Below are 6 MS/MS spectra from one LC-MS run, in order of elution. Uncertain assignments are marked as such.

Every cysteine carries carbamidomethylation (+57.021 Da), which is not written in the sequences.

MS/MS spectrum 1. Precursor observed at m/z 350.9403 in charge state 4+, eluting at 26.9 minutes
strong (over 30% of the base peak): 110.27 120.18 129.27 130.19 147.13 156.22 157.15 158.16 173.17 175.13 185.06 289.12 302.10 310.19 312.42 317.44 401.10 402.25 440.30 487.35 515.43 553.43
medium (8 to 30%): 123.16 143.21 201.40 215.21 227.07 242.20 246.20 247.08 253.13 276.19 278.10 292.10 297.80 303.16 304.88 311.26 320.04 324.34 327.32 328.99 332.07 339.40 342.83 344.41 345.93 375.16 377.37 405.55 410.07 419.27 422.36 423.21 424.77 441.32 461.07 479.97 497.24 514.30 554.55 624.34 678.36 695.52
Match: VGDHPSLAALQHR (probable)
Mods: none
Elemental formula: C60H97N21O18
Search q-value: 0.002
Residues whose order the peaks leave open: V1-L7
What each peak is: 110.27 is imm(H), 129.27 is a2, 157.15 is b2 or y1-18, 175.13 is y1, 312.42 is y2, 424.77 is b9(2+), 440.30 is y3, 441.32 is y3+i, 553.43 is y4, 624.34 is y5, 695.52 is y6

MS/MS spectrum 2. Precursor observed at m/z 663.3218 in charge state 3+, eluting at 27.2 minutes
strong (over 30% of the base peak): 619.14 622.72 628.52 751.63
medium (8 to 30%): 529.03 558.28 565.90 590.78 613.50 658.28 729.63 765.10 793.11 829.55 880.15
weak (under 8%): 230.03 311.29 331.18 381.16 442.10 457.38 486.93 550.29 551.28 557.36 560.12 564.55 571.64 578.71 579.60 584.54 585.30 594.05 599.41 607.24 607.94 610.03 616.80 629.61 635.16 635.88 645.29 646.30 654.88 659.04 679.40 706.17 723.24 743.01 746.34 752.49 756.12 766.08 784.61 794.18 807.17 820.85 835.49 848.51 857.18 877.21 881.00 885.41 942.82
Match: NDTEATLDRPAMTDGRPK (confident)
Mods: none
Elemental formula: C80H134N26O31S
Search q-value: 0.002
Protein's organism: Methylorubrum extorquens
Residues whose order the peaks leave open: N1-D2, T6-L7, D8-M12, T13-D14, G15-K18
What each peak is: 230.03 is b2, 331.18 is b3, 457.38 is y4, 613.50 is y11-18(2+), 622.72 is y11(2+), 658.28 is b12(2+), 729.63 is y13(2+), 765.10 is y14(2+), 829.55 is y15(2+), 880.15 is y16(2+)

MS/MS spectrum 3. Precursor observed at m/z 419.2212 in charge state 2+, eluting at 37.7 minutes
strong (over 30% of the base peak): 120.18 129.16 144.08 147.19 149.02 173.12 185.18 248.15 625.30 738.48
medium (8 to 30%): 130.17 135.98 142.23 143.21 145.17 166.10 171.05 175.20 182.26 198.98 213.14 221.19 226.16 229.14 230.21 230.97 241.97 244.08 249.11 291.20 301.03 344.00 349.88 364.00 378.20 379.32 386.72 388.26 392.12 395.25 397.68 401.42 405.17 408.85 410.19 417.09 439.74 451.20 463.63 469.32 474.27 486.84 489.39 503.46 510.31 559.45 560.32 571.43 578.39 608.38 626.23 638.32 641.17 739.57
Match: VLDDFTK (confident)
Mods: none
Elemental formula: C38H60N8O13
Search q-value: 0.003
Residues whose order the peaks leave open: none
What each peak is: 120.18 is imm(F), 129.16 is y1-18, 147.19 is y1, 185.18 is a2, 213.14 is b2, 230.21 is y2-18, 248.15 is y2, 378.20 is y3-17, 395.25 is y3, 410.19 is parent-18(2+), 510.31 is y4, 625.30 is y5, 626.23 is y5+i, 738.48 is y6, 739.57 is y6+i

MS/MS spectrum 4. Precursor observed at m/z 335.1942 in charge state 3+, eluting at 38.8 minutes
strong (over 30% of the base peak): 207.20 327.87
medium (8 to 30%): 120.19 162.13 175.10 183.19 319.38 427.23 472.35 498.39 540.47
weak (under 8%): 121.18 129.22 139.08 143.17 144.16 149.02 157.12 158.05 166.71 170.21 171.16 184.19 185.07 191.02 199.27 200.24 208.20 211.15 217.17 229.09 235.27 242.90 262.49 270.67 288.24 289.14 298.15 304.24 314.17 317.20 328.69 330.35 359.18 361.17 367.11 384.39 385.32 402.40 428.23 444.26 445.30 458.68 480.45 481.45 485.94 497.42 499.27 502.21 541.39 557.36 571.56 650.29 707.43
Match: no peptide assigned

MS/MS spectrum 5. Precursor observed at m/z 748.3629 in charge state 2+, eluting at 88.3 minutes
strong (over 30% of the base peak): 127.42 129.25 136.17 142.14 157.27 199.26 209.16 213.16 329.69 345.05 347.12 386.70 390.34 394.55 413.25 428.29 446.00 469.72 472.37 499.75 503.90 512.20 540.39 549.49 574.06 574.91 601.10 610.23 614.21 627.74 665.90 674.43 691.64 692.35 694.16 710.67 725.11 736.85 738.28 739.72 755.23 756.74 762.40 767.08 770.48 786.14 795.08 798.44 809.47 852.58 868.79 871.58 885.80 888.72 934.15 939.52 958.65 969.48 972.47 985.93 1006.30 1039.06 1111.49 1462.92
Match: unassigned

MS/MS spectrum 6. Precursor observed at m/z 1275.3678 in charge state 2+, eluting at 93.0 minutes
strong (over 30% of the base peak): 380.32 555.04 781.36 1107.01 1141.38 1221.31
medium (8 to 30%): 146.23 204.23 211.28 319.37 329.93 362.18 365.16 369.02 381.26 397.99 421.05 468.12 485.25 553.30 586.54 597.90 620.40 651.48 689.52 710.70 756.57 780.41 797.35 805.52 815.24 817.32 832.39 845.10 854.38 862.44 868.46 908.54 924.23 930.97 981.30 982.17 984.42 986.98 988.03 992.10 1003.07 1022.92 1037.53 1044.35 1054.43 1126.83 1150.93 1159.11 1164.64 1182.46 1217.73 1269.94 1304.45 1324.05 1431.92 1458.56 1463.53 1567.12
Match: not identified

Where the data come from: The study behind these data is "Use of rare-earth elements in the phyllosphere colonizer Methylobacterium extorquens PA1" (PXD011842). Sample species: Methylorubrum extorquens PA1. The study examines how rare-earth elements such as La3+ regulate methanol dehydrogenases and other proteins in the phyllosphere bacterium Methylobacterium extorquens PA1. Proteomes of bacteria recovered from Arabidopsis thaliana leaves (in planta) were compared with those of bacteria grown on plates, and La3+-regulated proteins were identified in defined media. Sample conditions: strain: PA1; material: bacterial cells. enzyme=trypsin. Acquired on Orbitrap Fusion with HCD. Expect fragment mass errors of up to 0.5 m/z.